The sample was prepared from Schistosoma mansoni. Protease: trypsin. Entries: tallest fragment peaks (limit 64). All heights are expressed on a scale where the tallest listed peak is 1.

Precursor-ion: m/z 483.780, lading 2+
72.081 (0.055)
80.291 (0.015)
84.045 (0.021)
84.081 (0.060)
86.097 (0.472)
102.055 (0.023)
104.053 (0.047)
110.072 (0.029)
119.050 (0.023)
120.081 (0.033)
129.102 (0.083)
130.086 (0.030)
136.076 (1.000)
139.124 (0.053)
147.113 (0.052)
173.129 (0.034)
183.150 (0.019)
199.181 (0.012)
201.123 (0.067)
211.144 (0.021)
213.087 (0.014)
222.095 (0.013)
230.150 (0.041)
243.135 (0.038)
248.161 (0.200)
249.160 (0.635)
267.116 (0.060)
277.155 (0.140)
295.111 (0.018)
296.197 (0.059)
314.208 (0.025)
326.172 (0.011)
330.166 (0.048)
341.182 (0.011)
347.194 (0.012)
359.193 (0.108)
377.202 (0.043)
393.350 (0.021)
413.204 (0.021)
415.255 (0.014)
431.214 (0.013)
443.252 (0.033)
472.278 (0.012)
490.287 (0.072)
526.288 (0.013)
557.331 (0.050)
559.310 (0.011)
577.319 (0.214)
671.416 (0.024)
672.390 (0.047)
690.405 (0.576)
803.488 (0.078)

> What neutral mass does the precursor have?
965.545 Da; that is (m/z − 1.00728) times 2.

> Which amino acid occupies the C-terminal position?
Lysine (K).

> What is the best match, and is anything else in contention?
YLLSLETK 99%

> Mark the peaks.
mz,ion
147.113,y1
248.161,y2
377.202,y3
490.287,y4
577.319,y5
690.405,y6
803.488,y7
277.155,b2
129.102,y1-H2O
130.086,y1-NH3
230.150,y2-H2O
359.193,y3-H2O
472.278,y4-H2O
559.310,y5-H2O
672.390,y6-H2O
249.160,a2
173.129,int(LS-CO)
201.123,int(LS)
243.135,int(LE)
296.197,int(LLS-H2O)
314.208,int(LLS)
330.166,int(SLE)
431.214,int(SLET)
443.252,int(LSLE)
84.045,imm. E-H2O
84.081,imm. K-NH3
86.097,imm. L/I
102.055,imm. E
136.076,imm. Y

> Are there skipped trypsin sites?
The peptide contains none.

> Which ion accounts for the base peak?
The signal at m/z 136.076 is annotated imm. Y: the immonium ion of tyrosine.

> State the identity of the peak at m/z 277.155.
m/z: 277.155 | Ion: b2 | Description: the first 2 residues (YL), charge 1+